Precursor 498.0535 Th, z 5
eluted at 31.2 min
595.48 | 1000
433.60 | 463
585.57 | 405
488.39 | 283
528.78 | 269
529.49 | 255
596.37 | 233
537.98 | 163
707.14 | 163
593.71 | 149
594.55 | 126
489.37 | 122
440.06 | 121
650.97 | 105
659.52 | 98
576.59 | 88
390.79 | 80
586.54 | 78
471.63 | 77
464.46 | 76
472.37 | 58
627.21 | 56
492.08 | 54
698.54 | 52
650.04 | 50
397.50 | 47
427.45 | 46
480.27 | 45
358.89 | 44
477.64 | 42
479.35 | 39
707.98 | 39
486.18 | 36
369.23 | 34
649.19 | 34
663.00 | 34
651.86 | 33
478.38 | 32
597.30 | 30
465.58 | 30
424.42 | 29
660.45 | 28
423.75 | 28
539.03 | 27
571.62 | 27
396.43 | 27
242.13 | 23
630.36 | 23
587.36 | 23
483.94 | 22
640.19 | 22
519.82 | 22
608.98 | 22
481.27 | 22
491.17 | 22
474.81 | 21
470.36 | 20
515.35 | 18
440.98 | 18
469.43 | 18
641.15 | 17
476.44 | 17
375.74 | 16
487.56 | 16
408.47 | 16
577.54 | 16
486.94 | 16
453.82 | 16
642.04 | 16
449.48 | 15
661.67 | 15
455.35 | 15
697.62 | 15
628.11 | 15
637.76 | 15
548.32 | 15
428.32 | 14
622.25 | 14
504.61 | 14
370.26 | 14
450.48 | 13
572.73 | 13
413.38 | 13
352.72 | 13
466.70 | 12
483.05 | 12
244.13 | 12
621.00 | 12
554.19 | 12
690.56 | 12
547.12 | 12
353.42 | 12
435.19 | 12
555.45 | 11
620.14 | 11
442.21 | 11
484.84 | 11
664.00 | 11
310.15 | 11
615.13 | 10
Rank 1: RDSKVEVIELQDVEC(+57.02)EERPR (fairly confident)
Modified residues: carbamidomethylation on C15
Formula: C102H172N32O38S
Error: +3.2 ppm
Matched intensity: 48%
Cleavages seen: 5 of 19
Order not fixed by the main ion series: R1-E9, E14-R20
Peak annotations: 390.79 [b(10)+++]; 433.60 [b(11)+++]; 440.06 [y(10)+++]; 488.39 [y(7)++]; 528.78 [b(9)++]; 537.98 [y(8)++]; 576.59 [b(10)-H2O++]; 585.57 [b(10)++]; 595.48 [y(9)++]; 659.52 [y(10)++]

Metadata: Sample conditions: run type: standard; material: synthetic tryptic peptide pool. Spectra from Orbitrap Fusion ETD, fragmentation method CID. Fragment tolerance: 0.5 m/z. The sample consists of synthetic peptides.